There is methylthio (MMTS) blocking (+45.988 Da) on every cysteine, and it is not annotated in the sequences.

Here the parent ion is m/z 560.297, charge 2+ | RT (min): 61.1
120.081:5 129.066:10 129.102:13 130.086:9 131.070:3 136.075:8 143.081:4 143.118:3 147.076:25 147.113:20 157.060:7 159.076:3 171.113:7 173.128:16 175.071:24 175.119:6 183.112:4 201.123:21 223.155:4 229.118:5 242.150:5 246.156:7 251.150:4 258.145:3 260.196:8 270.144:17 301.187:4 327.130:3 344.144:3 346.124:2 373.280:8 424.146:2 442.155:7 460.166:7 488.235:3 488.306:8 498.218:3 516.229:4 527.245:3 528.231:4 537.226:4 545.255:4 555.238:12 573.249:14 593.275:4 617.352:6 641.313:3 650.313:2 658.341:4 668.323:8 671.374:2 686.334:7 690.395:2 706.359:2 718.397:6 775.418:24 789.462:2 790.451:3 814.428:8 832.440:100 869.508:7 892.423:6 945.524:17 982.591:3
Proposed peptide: SSLGGTEDLIK (prob. 0.99)
Modifications: none; Chemical formula: C47H82N12O19; Matched intensity: 65%; Backbone bonds with an ion: 9 of 10; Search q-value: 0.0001; Source protein: C2H2-type domain-containing protein (AXG93_2294s1380, A0A176WEI8); Protein positions: 72-82; Organism: Marchantia polymorpha; Order not fixed by the main ion series: none
Ion assignments:
mz,ion
129.102,y1-H2O
130.086,y1-NH3
143.118,int(LG-CO)
147.076,a2
147.113,y1
157.060,b2-H2O
159.076,int(GT)
171.113,int(LG)
173.128,int(SL-CO)
175.071,b2
183.112,int(SL-H2O)
201.123,int(SL)
258.145,int(SLG)
260.196,y2
270.144,b3-H2O
346.124,int(TED)
373.280,y3
488.306,y4
617.352,y5
718.397,y6
775.418,y7
814.428,y8-H2O
832.440,y8
945.524,y9
Probable co-eluting peptide: DLDALTSEEK/2 at m/z 560.77, with b2 229.118, b3 344.144, y5 593.275, y6 706.359, y8 892.423

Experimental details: Taxonomy: Marchantia polymorpha. The proteins underwent trypsin digestion. Mass spectrometer: Orbitrap Exploris 480. Fragmentation method: HCD.